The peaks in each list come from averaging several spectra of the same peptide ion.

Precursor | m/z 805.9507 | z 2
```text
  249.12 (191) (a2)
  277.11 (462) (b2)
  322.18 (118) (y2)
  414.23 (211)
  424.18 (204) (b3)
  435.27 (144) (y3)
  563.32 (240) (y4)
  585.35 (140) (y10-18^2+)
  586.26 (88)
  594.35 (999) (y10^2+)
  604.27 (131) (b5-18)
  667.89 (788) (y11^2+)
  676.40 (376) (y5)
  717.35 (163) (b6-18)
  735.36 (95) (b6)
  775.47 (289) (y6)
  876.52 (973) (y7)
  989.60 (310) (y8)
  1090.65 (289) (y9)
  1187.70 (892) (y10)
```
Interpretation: EFFPTITVLQIFR [99%]
Elemental formula: C79H119N17O19
Monoisotopic mass: 1609.8868 Da
Intensity explained: 96%
Backbone bonds with an ion: 10 of 12
Order not shown by the fragments: E1-F2, F12-R13

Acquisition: Biological source: Zea mays. The technique used to fragment the peptides was CID.